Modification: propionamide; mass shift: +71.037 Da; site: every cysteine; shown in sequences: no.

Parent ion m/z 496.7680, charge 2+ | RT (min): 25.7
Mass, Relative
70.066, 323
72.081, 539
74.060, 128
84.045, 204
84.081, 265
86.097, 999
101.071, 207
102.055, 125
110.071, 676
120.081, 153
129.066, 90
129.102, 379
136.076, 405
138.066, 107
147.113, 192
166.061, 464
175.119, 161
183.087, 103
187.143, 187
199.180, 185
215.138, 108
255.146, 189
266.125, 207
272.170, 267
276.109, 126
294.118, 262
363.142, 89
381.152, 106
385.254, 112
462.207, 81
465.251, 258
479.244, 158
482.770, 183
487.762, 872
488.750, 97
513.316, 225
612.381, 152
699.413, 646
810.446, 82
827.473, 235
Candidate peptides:
* [+27.9949]-HQSVQLPR 90%
Mods: formylation on the N-terminus
Molecular formula: C42H69N15O13
Intensity explained: 71%
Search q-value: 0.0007
Organism: Bos taurus
Precursor neutral mass: 991.521 Da
Residues whose order the peaks leave open: none
Ions assigned:
- 70.066: imm(P)
- 72.081: imm(V)
- 84.045: imm(Q-NH3)
- 86.097: imm(L/I)
- 101.071: imm(Q)
- 110.071: imm(H)
- 138.066: a1
- 166.061: b1
- 175.119: y1
- 255.146: y2-NH3
- 266.125: a2
- 272.170: y2
- 276.109: b2-H2O
- 294.118: b2
- 363.142: b3-H2O
- 381.152: b3
- 385.254: y3
- 462.207: b4-H2O
- 487.762: precursor-H2O²⁺
- 513.316: y4
- 612.381: y5
- 699.413: y6
- 810.446: y7-NH3
- 827.473: y7

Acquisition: Sample: Bos taurus. Sample conditions: strain: German Holstein; material: kidney cortex and medulla; medium: total mixed ration, 15% crude protein. Enzymatic digestion was performed using trypsin. Note that the instrument was Q Exactive HF.